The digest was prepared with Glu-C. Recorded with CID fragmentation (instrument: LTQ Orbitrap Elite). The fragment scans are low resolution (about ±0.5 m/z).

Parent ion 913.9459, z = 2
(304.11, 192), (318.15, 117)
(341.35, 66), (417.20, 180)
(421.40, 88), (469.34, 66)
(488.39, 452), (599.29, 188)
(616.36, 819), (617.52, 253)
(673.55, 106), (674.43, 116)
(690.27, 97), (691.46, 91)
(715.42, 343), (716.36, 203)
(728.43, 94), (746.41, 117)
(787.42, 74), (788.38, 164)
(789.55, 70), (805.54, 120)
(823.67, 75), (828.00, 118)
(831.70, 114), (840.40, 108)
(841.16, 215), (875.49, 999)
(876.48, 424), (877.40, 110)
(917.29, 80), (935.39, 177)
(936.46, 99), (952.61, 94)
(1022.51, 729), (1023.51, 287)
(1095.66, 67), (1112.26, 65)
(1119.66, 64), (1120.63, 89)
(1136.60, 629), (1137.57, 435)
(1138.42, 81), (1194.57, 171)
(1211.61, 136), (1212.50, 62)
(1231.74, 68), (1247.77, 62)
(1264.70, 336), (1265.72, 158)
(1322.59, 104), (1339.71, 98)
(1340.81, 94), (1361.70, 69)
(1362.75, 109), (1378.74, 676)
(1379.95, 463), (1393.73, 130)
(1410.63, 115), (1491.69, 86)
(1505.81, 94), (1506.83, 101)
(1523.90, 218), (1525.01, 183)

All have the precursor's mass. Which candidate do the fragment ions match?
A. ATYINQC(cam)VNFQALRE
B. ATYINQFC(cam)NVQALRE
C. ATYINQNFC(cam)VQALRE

Option C, ATYINQNFC(cam)VQALRE.

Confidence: 99%
Labelled peaks: y7+ at 875.49 | y5+ at 616.36 | y8+ at 1022.51 | y11+ at 1378.74 | y9+ at 1136.60 | y4+ at 488.39 | y9+ 13C at 1137.57 | y7+ 13C at 876.48 | y6+ at 715.42 | y10+ at 1264.70 | y8+ 13C at 1023.51 | y5+ 13C at 617.52 | b13+ at 1523.90 | y6+ 13C at 716.36 | y2+ at 304.11 | y5-NH3+ at 599.29 | b13+ 13C at 1525.01 | y3+ at 417.20 | b8-NH3+ at 935.39 | b10-NH3+ at 1194.57 | b7-NH3+ at 788.38 | y10+ 13C at 1265.72 | b10+ at 1211.61 | b12-NH3+ at 1393.73 | b7+ at 805.54 | y13++ at 828.00 | b3-H2O+ at 318.15 | y12++ at 746.41 | b6-NH3+ at 674.43 | b12+ at 1410.63 | b11-NH3+ at 1322.59 | b13-NH3+ at 1506.83 | b8-NH3+ 13C at 936.46 | b11+ at 1339.71 | b11+ 13C at 1340.81 | b8+ at 952.61 | b13-H2O+ at 1505.81 | y12+ at 1491.69 | b7-H2O+ at 787.42 | b7-NH3+ 13C at 789.55 | y11-NH3+ at 1361.70 | b9-NH3+ at 1095.66 | y9-NH3+ at 1119.66 | y10-NH3+ at 1247.77 | b10+ 13C at 1212.50